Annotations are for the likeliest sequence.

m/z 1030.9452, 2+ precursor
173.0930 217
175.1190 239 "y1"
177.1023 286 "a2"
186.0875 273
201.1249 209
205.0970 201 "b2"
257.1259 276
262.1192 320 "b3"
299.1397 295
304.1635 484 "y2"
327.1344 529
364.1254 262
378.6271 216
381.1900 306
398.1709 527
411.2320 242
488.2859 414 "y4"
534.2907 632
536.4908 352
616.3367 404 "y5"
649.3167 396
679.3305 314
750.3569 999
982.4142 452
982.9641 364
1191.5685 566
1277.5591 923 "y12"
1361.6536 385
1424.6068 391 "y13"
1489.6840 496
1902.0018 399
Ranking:
1) GFGFVEM(ox)SDDSAADQAIER (90%)
Formula: C86H129N23O34S
Monoisotopic mass: 2059.8793 Da
Mass error: -1.7 ppm
Matched intensity: 30%
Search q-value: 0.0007
Source protein: RNA-binding protein (B9G79_16620, A0A1Z3NCC2)
Taxon: Bdellovibrio bacteriovorus
Neutral mass: 2059.876 Da

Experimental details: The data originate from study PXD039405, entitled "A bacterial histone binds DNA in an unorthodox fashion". Experimental condition: organism: Bdellovibrio bacteriovorus; material: cells; extract: whole cell extract; method: Q Exactive, HCD, 120 min gradient. Peptides were produced with trypsin as the protease. The peptide ions were fragmented by HCD.